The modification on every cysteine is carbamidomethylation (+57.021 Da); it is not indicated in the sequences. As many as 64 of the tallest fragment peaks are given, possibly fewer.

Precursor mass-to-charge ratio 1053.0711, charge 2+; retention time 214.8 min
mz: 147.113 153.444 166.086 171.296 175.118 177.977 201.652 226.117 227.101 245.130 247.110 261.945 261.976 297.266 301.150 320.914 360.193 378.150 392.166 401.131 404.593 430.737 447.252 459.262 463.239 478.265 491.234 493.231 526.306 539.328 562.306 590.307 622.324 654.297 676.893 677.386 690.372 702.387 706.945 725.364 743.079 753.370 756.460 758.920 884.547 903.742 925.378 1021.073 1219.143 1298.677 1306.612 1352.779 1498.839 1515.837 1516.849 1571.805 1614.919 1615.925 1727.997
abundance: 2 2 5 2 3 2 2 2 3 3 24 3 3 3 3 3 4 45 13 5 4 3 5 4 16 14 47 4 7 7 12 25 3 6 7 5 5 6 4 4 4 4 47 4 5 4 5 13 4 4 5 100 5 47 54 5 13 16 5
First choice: VM(+15.99)MLVYPEELKPVLTQAK [95%]
Modified residues: oxidation on M2 | Chemical formula: C96H161N21O27S2 | Share of listed intensity explained: 78% | Backbone bonds with an ion: 9 of 17 | Protein's organism: Homo sapiens | Neutral mass: 2104.128 Da | Residues whose order the peaks leave open: V1-M2, P7-L10, P12-L14, T15-A17
Labelled peaks:
m/z 147.11: y1
m/z 227.10: int. PE
m/z 245.13: int. ML
m/z 247.11: b2
m/z 301.15: int. TQA
m/z 360.19: int. VYP
m/z 378.15: b3
m/z 392.17: int. M(+15.99)ML
m/z 447.25: y4
m/z 463.24: a4
m/z 491.23: b4
m/z 526.31: b5-CH4SO
m/z 562.31: a5
m/z 590.31: b5
m/z 676.89: y12 2+
m/z 753.37: b6
m/z 756.46: y7
m/z 884.55: y8
m/z 1021.07: precursor-CH4SO 2+
m/z 1352.78: y12
m/z 1515.84: y13
m/z 1516.85: y13 iso1
m/z 1614.92: y14
m/z 1615.93: y14 iso1
m/z 1728.00: y15

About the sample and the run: Species of origin: Homo sapiens. Cleavage enzyme: trypsin. These are HCD spectra.